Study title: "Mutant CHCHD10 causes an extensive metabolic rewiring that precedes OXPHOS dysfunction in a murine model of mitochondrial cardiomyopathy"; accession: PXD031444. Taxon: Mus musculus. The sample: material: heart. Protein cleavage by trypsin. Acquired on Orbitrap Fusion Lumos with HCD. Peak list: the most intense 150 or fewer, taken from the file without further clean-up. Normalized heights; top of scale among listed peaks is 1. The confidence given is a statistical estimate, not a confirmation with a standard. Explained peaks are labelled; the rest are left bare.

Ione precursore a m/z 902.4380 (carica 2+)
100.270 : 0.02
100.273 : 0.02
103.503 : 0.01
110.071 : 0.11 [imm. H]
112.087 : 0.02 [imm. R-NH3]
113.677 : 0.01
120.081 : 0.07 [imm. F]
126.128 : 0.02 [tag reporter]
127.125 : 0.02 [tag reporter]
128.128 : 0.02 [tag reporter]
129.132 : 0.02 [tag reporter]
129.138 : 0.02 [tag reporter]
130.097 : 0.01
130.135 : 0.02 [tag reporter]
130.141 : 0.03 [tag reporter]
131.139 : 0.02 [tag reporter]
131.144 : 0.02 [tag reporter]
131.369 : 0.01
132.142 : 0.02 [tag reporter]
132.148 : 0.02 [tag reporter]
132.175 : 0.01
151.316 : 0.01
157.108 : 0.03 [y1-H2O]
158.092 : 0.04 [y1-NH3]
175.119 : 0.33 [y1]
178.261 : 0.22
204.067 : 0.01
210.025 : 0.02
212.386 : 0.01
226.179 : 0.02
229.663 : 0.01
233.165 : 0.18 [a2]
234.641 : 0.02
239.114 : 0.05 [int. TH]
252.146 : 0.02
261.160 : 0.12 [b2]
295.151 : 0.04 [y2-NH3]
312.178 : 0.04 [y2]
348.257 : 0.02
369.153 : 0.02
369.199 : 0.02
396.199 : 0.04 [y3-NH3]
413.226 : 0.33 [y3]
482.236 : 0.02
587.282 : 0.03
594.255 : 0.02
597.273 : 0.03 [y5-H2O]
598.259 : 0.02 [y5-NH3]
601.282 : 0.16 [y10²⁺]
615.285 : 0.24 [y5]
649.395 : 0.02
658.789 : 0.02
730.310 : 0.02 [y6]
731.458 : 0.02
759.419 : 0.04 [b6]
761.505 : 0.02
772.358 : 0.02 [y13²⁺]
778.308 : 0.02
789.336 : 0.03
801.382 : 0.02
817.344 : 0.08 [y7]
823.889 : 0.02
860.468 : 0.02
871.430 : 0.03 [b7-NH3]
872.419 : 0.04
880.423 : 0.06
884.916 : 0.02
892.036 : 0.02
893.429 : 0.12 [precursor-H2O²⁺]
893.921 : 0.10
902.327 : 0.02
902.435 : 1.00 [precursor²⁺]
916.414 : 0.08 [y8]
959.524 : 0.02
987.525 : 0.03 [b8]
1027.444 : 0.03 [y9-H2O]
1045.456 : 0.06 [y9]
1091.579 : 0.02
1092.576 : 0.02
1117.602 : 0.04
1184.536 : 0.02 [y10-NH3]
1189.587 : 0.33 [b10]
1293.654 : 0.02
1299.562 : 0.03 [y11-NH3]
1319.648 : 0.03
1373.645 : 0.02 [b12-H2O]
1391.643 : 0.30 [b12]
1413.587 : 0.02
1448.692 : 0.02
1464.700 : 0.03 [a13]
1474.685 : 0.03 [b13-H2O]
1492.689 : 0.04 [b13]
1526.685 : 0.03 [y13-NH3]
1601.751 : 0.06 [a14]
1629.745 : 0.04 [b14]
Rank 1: FIINDREVSDSDTHR
Probability correct: 99%
PTMs: none; Explained intensity: 79%; Bonds covered: 10 of 14; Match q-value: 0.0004; Taxon: Mus musculus; Stretches of unproven order: F1-I2, I3-D5, S11-D12